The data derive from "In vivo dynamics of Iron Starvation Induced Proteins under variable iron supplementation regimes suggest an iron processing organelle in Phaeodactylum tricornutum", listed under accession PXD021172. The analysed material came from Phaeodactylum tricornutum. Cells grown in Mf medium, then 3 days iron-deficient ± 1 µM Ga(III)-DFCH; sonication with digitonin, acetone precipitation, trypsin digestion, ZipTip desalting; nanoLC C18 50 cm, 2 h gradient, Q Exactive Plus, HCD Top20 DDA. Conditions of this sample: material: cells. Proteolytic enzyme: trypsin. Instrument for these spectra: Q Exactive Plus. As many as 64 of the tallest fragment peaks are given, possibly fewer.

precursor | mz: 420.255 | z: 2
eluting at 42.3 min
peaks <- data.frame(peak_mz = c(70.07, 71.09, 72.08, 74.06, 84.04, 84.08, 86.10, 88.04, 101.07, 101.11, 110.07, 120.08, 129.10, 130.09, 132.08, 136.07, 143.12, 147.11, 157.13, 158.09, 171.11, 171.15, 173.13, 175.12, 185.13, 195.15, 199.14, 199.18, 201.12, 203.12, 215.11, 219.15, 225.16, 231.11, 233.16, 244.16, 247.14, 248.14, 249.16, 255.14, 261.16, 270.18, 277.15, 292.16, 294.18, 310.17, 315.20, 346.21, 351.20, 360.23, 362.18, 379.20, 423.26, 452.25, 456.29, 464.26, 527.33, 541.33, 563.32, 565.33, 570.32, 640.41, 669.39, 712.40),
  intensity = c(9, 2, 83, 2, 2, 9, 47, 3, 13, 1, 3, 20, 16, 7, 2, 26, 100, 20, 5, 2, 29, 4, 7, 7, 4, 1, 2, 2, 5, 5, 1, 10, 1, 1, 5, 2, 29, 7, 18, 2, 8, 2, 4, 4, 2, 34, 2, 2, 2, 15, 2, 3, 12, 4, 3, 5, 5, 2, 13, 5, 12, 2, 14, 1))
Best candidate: AVVFLYK, firm, 99%
Modified residues: none; Elemental formula: C43H66N8O9; Theoretical neutral mass: 838.4953 Da; Matched intensity: 77%; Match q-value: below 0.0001; Source protein: Eukaryotic translation initiation factor 3 subunit D (PTTT1_LOCUS9640, A0A8J9S1W0); Location: 361-367; Species: Phaeodactylum tricornutum; Observed mass: 838.495 Da; Order taken from the database: A1-V2
Peaks accounted for:
  72.08 imm. V
  84.08 imm. K-17
  86.10 imm. L/I
  101.11 imm. K
  120.08 imm. F
  129.10 y1-18
  130.09 y1-17
  136.07 imm. Y
  143.12 a2
  147.11 y1
  171.11 b2
  171.15 int(VV-28)
  199.14 int(VV)
  219.15 int(VF-28)
  233.16 int(FL-28)
  247.14 int(VF)
  261.16 int(FL)
  270.18 b3
  277.15 y4-17^2
  292.16 y2-18
  310.17 y2
  346.21 int(VVF)
  360.23 int(VFL)
  423.26 y3
  570.32 y4
  669.39 y5